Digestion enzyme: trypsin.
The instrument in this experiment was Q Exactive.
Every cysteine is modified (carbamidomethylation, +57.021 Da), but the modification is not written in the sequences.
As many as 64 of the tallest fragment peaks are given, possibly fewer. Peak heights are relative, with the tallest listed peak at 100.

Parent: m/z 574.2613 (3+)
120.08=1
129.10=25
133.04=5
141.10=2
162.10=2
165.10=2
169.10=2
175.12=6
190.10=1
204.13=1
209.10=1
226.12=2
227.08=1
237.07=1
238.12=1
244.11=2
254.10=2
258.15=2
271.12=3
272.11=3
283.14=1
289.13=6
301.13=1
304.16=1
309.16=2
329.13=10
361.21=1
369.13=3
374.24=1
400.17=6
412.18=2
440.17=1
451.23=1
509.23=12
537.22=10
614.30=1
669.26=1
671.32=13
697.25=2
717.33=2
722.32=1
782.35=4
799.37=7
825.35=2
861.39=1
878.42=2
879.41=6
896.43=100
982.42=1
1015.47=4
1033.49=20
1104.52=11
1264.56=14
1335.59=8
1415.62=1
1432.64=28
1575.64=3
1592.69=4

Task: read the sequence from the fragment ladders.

Neutral mass 1719.762 Da (precursor m/z 574.2613, 3+).

With water plus a proton (19.018) as the starting point, the y ladder from the C-terminus reads:
y1 175.12: +156.10 = R
y2 304.16: +129.04 = E
y3 451.23: +147.07 = F
y4 614.30: +163.07 = Y
y5 671.32: +57.02 = G
y6 799.37: +128.05 = Q
y7 896.43: +97.06 = P
y8 1033.49: +137.06 = H
y9 1104.52: +71.03 = A
y10 1264.56: +160.04 = C(+57.02)
y11 1335.59: +71.03 = A
y12 1432.64: +97.05 = P
What is left from the last y ion to MH+: 288.13 = a gap that could be C(+57.02) + K

b ions read from the N-terminal end; the starting point is a proton (1.007):
b2 289.13: +288.12 = a gap that could be C(+57.02) + K
b? 825.35: +536.22 = residues left unassigned

These singly charged ions give only part of the sequence: {288.12}PACAHPQGYFER.

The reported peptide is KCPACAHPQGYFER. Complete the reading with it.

KC(cam) accounts for the 288.12 gap (calc. 288.126).
Its calculated mass is 1719.761 Da, and the precursor gives 1719.762.

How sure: very high, 99%
Fragment matches:
ion	m/z
F immonium	120.08
C(cam) immonium	133.04
int(PA-CO)	141.10
int(PA)	169.10
y1	175.12
int(AH)	209.10
y3++	226.12
b2-H2O	271.12
b2-NH3	272.11
int(PQG)	283.14
b2	289.13
y2	304.16
int(CPA)	329.13
int(CAH)	369.13
int(PACA)	400.17
int(ACAH)	440.17
y3	451.23
int(PACAH)	537.22
y4	614.30
y5	671.32
int(PQGYFE)	722.32
y6-NH3	782.35
y6	799.37
b7	825.35
y7-H2O	878.42
y7-NH3	879.41
y7	896.43
y8-H2O	1015.47
y8	1033.49
y9	1104.52
y10	1264.56
y11	1335.59
y12-NH3	1415.62
y12	1432.64
y13-NH3	1575.64